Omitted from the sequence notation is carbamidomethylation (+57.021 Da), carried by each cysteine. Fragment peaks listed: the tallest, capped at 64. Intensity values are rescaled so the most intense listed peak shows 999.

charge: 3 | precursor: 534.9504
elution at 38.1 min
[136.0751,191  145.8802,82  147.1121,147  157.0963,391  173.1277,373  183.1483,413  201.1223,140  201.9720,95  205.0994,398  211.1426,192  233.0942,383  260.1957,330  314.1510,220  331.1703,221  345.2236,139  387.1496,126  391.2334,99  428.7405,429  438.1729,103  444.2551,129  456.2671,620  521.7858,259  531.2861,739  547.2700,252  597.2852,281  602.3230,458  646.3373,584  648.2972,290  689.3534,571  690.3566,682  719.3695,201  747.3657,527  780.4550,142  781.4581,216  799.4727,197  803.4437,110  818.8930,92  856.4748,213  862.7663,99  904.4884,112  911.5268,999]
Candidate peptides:
- KFEDAGVPIVGDDIK (90%)
Mods: none | Calculated mass: 1601.8301 Da | Matched intensity: 28% | Bonds covered: 6 of 14 | From protein: Inositol-3-phosphate synthase (ino1, A0R7G6) | Residues: 177-191 | Order not fixed by the main ion series: K1-G6, P8-I9, G11-D13
Ion assignments: [(147.11, "y1"), (260.20, "y2"), (387.15, "internal VGDD"), (428.74, "y8++"), (547.27, "y5"), (597.29, "internal PIVGDD"), (646.34, "y6"), (648.30, "b6"), (719.37, "a7"), (747.37, "b7"), (856.47, "y8")]

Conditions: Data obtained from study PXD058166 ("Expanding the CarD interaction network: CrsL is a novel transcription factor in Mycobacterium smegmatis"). Source organism: Mycolicibacterium smegmatis. The sample: material: cells; genotype: ApeB-FLAG; treatment: anhydrotetracycline induction; dose: 10 ng/mL anhydrotetracycline; time: stationary phase (24 h); medium: Middlebrook 7H9 with 0.2% glycerol and 0.05% Tween 80; extract: anti-FLAG immunoprecipitation eluate. The sample was digested using trypsin. Instrument: Orbitrap Fusion Lumos (fragmentation by HCD).